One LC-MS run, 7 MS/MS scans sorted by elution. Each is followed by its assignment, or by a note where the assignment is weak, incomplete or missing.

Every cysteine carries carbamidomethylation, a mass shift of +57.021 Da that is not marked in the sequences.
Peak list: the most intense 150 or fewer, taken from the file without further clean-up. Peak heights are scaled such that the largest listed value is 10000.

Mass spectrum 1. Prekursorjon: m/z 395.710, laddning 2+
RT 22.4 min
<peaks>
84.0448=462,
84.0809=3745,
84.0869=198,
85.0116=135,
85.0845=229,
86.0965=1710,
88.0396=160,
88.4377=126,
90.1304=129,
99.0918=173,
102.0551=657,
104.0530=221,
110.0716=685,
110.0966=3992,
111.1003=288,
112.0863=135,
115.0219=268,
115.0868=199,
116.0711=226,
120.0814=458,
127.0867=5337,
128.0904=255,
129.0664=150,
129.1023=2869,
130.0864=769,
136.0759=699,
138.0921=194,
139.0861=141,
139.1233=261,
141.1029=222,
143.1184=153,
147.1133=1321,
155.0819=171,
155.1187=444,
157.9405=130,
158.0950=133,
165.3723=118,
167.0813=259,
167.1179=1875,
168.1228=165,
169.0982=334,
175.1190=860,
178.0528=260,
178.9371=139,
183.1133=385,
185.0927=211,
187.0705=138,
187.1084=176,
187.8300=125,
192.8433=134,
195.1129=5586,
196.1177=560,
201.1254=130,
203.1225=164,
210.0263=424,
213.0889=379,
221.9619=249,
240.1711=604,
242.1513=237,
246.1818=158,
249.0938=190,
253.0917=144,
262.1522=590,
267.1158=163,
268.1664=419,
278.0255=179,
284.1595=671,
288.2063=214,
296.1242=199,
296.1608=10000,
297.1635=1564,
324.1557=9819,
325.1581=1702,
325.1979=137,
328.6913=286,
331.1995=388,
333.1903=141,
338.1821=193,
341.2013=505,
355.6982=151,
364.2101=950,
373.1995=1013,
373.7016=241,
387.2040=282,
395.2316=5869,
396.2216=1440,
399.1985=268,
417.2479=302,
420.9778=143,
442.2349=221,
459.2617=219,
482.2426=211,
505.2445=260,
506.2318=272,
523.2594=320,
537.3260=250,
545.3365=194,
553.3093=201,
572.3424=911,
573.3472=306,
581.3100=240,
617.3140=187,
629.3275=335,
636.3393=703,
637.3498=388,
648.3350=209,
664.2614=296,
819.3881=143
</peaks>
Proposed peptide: unassigned
Neutral mass: 789.405 Da

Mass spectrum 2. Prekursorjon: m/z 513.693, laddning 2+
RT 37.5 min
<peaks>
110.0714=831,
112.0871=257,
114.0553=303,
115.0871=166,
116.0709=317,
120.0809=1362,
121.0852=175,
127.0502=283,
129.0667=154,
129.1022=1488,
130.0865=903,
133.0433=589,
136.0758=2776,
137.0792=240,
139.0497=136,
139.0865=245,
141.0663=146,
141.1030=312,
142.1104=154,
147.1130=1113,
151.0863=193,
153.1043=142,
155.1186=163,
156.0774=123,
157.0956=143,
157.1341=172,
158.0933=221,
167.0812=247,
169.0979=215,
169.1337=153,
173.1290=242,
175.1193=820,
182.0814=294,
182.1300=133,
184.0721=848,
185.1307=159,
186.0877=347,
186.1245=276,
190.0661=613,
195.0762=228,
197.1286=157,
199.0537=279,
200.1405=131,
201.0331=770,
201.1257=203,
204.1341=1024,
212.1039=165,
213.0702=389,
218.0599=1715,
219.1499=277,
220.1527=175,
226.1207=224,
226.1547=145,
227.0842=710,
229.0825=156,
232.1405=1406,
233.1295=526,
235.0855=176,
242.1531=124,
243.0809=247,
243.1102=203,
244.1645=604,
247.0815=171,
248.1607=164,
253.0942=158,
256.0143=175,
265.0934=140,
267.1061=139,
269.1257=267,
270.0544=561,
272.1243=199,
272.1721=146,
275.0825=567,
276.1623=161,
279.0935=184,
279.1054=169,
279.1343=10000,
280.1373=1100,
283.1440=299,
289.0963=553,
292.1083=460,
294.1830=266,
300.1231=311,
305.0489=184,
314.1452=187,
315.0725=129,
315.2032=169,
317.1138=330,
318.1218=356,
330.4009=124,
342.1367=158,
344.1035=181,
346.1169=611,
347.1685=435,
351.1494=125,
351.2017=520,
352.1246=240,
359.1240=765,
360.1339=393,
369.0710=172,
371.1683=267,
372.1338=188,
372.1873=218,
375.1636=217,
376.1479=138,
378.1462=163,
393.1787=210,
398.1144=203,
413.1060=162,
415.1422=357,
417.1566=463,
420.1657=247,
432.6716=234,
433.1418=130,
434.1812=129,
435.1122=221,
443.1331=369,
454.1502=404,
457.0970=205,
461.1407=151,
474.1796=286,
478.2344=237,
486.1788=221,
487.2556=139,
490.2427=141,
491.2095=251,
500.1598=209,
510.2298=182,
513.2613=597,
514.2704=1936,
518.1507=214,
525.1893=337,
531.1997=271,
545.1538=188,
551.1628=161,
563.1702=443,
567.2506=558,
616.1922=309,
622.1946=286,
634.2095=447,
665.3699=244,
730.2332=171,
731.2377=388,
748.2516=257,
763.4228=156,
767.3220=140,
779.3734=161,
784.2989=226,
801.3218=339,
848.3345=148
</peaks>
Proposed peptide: GCGCGAANPY
Conf.: 0.90
Also possible: none close
Monoisotopic mass: 1025.3695 Da
Intensity explained: 34%
Neutral mass: 1025.371 Da
Peaks accounted for: 182.08: y(1) | 279.13: y(2) | 393.18: y(3) | 218.06: b(2) | 275.08: b(3) | 435.11: b(4) | 563.17: b(6) | 634.21: b(7) | 748.25: b(8) | 376.15: y(3)-NH3 | 616.19: b(7)-H2O | 190.07: a(2) | 289.10: int. CGA | 314.15: int. GAAN | 346.12: int. GCGA | 360.13: int. CGAA | 133.04: C(cam) immonium | 136.08: Y immonium | 137.08: Y immonium M+1 | 280.14: y(2) M+1

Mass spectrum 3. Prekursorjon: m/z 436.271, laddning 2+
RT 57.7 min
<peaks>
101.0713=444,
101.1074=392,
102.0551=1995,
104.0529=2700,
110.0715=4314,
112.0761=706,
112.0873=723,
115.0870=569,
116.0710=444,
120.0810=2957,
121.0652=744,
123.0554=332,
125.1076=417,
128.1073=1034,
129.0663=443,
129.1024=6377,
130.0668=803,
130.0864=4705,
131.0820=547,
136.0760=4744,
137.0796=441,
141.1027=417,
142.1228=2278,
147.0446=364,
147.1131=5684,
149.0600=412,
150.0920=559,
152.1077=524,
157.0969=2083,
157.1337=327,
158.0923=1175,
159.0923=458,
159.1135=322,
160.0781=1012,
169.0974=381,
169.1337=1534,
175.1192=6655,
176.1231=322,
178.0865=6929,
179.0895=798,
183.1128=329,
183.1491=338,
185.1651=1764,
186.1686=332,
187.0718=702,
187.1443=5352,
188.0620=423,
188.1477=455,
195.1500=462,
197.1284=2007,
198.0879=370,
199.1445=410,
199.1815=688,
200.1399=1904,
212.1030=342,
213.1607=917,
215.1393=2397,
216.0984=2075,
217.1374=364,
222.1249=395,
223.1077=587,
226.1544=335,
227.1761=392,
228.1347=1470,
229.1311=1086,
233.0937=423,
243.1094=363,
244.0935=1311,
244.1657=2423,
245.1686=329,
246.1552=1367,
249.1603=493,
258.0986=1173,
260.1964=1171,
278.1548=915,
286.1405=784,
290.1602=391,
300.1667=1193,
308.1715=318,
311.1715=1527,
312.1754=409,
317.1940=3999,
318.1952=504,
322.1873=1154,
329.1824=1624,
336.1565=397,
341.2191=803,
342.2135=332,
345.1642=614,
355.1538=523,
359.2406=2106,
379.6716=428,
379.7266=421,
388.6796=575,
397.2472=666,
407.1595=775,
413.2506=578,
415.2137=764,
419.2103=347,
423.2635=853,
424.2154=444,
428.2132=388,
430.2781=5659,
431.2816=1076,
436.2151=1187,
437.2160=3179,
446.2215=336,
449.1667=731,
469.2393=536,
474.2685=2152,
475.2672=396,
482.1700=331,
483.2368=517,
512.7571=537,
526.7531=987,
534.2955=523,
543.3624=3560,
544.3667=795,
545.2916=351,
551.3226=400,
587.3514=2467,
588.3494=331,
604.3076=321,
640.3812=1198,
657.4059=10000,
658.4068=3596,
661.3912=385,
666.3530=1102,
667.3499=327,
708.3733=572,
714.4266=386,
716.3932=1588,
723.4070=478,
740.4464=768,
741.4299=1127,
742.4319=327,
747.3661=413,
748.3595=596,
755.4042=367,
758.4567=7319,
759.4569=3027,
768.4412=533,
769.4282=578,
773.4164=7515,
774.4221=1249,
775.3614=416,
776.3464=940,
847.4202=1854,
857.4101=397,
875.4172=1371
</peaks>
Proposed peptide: ITNLIAAR
Conf.: 0.99
Also possible: none close
Monoisotopic mass: 870.5287 Da
Intensity explained: 35%
Source protein: Trafficking protein particle complex subunit 8 (A0A8R2LUZ1)
Position in protein: 1085-1092
Neutral mass: 870.527 Da
Peaks accounted for: 175.12: y(1) | 246.16: y(2) | 317.19: y(3) | 430.28: y(4) | 543.36: y(5) | 657.41: y(6) | 758.46: y(7) | 379.73: y(7)²⁺ | 215.14: b(2) | 329.18: b(3) | 158.09: y(1)-NH3 | 229.13: y(2)-NH3 | 300.17: y(3)-NH3 | 413.25: y(4)-NH3 | 640.38: y(6)-NH3 | 740.45: y(7)-H2O | 741.43: y(7)-NH3 | 197.13: b(2)-H2O | 311.17: b(3)-H2O | 187.14: a(2) | 341.22: int. NLI | 112.09: R-NH3 immonium | 176.12: y(1) M+1 | 188.15: a(2) M+1 | 312.18: b(3)-H2O M+1 | 318.20: y(3) M+1 | 431.28: y(4) M+1 | 544.37: y(5) M+1 | 658.41: y(6) M+1 | 742.43: y(7)-NH3 M+1 | 759.46: y(7) M+1

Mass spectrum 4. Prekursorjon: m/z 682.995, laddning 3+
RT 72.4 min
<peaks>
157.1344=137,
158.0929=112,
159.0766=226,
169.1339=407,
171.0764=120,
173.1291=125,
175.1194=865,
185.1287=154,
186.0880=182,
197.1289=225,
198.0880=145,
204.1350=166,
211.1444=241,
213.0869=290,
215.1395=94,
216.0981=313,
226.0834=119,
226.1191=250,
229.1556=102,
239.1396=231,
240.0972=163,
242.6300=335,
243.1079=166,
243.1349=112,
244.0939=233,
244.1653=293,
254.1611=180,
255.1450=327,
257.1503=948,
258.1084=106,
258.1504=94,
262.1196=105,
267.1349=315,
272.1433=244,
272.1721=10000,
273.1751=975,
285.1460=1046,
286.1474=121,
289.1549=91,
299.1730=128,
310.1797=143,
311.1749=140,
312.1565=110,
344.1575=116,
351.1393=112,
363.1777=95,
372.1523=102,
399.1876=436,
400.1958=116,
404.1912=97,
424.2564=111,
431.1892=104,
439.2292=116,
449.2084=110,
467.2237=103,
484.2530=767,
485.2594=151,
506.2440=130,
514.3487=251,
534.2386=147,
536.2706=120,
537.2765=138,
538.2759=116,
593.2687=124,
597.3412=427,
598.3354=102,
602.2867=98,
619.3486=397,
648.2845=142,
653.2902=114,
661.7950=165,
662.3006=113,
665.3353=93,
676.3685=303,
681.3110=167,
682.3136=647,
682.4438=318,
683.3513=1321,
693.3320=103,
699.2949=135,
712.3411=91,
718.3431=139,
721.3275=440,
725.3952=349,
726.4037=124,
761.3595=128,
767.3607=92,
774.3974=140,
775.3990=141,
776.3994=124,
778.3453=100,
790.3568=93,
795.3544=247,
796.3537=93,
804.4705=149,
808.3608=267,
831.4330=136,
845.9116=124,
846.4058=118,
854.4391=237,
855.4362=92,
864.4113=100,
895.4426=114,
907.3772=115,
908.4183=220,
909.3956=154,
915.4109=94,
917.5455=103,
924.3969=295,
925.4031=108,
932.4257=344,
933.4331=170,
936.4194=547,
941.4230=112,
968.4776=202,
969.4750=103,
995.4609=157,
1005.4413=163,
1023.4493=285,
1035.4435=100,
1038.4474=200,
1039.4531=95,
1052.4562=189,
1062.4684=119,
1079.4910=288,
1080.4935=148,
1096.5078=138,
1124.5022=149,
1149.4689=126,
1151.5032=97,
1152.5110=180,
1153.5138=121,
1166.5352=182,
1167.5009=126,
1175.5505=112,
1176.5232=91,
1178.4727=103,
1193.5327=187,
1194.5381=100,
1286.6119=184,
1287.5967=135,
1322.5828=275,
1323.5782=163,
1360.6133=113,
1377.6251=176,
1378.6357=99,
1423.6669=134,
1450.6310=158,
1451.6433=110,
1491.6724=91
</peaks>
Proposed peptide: not identified
Neutral mass: 2045.963 Da

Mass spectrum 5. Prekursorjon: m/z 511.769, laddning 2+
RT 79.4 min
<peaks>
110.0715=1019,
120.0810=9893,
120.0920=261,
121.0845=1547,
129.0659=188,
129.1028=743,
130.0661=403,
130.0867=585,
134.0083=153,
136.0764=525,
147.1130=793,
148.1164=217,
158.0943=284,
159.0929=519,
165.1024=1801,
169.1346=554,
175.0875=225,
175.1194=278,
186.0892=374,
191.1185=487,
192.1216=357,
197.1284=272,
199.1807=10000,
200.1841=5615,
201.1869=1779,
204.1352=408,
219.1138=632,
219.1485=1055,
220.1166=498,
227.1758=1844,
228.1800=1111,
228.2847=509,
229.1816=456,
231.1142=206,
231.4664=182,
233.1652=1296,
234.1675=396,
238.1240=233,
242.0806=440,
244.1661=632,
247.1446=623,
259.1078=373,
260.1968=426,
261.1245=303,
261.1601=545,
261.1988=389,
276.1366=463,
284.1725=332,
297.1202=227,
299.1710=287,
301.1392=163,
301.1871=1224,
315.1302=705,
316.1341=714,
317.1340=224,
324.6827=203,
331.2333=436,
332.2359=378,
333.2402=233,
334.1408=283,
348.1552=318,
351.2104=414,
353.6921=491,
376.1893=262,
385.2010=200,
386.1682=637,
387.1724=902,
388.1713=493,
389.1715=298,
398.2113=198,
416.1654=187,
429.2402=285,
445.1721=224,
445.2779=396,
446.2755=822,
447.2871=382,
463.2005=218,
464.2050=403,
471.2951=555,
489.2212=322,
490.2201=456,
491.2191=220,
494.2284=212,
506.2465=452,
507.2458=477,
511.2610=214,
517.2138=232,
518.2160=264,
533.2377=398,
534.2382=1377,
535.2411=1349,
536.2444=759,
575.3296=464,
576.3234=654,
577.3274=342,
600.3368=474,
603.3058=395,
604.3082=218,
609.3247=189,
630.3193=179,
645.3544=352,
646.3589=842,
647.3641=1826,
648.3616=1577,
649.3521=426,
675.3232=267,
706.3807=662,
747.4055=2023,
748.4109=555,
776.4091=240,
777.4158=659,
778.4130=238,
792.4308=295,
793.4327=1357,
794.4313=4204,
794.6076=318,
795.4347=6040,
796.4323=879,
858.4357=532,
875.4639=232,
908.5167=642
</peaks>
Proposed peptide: FQFEGIGPK
Conf.: 0.95
Also possible: none close
Monoisotopic mass: 1021.5233 Da
Intensity explained: 23%
Source protein: Vitellogenin domain-containing protein (101743290, A0A8R2M810)
Position in protein: 1282-1290
Neutral mass: 1021.523 Da
Peaks accounted for: 147.11: y(1) | 244.17: y(2) | 301.19: y(3) | 471.30: y(5) | 600.34: y(6) | 747.41: y(7) | 875.46: y(8) | 276.14: b(2) | 129.10: y(1)-H2O | 130.09: y(1)-NH3 | 858.44: y(8)-NH3 | 259.11: b(2)-NH3 | 534.24: b(4)-H2O | 334.14: int. FEG | 120.08: F immonium | 121.08: F immonium M+1 | 148.12: y(1) M+1 | 748.41: y(7) M+1

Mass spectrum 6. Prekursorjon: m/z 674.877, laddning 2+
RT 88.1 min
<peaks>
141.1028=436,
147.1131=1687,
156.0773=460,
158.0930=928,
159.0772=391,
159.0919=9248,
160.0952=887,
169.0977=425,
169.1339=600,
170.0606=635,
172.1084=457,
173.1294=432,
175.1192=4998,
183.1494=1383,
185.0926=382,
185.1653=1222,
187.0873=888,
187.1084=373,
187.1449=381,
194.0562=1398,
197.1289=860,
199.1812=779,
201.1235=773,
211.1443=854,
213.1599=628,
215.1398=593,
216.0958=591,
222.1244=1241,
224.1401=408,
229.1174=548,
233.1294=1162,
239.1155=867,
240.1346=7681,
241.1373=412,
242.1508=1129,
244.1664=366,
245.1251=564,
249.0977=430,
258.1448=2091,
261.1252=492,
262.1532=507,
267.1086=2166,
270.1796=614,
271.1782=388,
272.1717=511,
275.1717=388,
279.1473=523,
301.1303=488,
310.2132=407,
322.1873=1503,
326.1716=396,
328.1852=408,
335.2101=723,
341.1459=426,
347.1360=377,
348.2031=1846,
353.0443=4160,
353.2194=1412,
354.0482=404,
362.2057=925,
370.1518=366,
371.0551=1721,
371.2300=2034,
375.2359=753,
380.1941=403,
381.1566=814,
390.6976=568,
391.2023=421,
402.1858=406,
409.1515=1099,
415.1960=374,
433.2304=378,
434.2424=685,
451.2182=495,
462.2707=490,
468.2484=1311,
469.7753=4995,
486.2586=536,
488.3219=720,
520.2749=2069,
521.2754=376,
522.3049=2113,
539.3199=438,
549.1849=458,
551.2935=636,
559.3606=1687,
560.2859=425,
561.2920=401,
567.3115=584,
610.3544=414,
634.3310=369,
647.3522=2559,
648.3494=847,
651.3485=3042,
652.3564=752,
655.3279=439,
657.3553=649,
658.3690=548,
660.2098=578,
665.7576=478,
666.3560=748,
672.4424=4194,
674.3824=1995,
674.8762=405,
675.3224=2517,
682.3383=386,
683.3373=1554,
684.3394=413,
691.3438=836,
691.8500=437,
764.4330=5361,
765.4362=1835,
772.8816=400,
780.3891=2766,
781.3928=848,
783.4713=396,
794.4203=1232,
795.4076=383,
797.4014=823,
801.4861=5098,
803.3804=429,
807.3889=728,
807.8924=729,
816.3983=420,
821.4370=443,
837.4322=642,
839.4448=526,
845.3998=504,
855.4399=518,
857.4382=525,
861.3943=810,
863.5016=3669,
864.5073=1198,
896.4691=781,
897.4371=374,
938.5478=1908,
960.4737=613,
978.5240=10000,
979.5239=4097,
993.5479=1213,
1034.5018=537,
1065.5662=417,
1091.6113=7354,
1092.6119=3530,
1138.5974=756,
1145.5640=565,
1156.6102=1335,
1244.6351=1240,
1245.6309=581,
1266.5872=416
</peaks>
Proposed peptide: unassigned
Neutral mass: 1347.739 Da

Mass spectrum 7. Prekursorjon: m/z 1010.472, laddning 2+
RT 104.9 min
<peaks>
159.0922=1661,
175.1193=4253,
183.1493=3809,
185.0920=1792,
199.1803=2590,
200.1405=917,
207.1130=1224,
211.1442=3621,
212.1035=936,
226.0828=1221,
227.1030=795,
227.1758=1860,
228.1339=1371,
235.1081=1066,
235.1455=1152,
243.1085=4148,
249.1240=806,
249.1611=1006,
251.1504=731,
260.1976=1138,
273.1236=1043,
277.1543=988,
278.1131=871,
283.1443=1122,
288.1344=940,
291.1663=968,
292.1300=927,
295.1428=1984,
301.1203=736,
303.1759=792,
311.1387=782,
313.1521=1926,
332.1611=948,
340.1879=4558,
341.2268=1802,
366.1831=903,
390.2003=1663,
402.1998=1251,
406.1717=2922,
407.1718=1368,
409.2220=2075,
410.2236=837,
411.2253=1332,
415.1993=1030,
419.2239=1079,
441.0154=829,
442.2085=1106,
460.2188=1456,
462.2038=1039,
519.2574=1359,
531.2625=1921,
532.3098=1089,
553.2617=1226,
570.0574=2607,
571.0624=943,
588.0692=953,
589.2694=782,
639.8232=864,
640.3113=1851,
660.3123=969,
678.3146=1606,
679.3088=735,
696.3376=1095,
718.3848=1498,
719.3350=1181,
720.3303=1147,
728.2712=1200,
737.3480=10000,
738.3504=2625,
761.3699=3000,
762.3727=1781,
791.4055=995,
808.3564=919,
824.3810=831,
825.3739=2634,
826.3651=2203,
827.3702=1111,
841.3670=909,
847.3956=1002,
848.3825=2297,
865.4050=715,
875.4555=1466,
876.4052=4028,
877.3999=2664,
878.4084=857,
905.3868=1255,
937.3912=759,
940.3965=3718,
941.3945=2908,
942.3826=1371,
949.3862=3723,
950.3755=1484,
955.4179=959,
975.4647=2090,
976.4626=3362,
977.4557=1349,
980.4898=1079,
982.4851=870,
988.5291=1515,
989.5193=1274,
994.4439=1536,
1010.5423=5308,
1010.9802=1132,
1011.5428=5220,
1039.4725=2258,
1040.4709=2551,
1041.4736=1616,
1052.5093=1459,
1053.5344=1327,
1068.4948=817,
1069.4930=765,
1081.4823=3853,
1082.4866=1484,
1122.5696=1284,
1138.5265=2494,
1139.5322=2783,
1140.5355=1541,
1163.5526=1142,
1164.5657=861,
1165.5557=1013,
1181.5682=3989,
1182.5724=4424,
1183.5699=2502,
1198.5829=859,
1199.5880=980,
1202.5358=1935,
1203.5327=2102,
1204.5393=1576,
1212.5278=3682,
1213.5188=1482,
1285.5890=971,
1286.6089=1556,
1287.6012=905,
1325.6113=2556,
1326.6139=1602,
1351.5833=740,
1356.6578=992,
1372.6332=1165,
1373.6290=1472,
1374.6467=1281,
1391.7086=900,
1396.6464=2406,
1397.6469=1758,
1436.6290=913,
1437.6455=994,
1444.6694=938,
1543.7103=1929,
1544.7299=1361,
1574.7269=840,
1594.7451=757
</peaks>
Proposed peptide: no peptide assigned
Neutral mass: 2018.929 Da

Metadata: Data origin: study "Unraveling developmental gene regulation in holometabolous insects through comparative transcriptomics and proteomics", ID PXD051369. organism=Bombyx mori. Developmental time course of the silkworm Bombyx mori covering egg, larval, pupal and adult stages, profiled by paired proteomics and 3' RNA-seq from the same whole-animal samples. Five pooled replicates per timepoint were measured by label-free single-shot proteomics to characterise stage-specific protein dynamics and compare them with transcripts and with Drosophila melanogaster. Experimental condition: material: whole animal; time: egg, freshly laid (white); stage: egg. Digestion protease: trypsin. Instrument: Orbitrap Exploris 480 (fragmentation by HCD).